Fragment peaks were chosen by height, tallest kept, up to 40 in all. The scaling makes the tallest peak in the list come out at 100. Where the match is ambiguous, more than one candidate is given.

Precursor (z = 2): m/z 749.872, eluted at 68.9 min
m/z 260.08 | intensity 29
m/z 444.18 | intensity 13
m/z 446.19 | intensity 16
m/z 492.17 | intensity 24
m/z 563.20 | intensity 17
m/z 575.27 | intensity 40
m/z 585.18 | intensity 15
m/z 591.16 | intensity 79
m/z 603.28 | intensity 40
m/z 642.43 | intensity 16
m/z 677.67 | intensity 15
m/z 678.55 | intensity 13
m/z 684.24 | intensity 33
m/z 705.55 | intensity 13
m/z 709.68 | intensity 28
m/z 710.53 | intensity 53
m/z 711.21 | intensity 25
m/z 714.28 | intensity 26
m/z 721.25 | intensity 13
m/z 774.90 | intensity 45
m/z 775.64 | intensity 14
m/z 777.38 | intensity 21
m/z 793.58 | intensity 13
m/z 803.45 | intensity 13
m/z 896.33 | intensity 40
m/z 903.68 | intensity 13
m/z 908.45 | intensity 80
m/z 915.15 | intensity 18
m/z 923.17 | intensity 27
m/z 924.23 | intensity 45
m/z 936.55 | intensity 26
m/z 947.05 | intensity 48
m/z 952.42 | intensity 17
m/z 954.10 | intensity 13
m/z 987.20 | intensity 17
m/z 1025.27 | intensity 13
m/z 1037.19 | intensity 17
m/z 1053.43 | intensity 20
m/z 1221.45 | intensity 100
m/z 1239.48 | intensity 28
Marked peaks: 260.08 -> y2; 446.19 -> y4; 492.17 -> b4; 563.20 -> a5; 575.27 -> y5; 591.16 -> b5; 684.24 -> b12++; 908.45 -> y8; 924.23 -> b8; 1053.43 -> b9; 1221.45 -> b11-H2O; 1239.48 -> b11
Suggested sequence: (+27.99)-EGYNVYGIESVKI (highly likely, 90%)
Modified residues: formylation on the N-terminus
Formula: C68H103N15O23
Theoretical neutral mass: 1497.7351 Da
Matched intensity: 45%
Order not shown by the fragments: E1-N4, Y6-I8, S10-V11

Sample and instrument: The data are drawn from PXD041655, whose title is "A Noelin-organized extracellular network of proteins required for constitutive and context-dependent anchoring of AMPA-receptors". Species in the dataset: Mus musculus and Rattus norvegicus. Digestion protease: trypsin. Method used for fragmentation: CID. Fragment tolerance: 0.5 m/z.